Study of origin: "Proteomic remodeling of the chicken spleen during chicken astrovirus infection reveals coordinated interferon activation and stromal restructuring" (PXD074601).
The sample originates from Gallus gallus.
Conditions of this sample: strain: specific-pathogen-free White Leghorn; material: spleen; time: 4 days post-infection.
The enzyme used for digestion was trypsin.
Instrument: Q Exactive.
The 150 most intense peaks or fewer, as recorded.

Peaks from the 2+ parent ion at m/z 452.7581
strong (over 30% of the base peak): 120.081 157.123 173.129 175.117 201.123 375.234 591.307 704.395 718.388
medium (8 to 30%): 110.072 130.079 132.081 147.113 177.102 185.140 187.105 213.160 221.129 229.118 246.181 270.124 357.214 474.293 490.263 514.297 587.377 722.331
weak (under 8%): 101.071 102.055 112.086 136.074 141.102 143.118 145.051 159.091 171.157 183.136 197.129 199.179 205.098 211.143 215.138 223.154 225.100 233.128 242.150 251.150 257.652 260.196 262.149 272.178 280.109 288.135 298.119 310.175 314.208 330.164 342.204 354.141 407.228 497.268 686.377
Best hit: SLLTDLSR (confidence 99%)
Modified residues: none; Monoisotopic mass: 903.5025 Da; Explained intensity: 39%; Residues whose order the peaks leave open: S1-L2
Fragment ions: y1 +R (175.117) | y2 +S (262.149) | y3 +L (375.234) | y4 +D (490.263) | y5 +T (591.307) | y6 +L (704.395) | b2 +SL (201.123) | b3 +L (314.208) | y6-H2O (686.377) | a2 (173.129) | internal-LTD (330.164) | imm R-NH3 (112.086)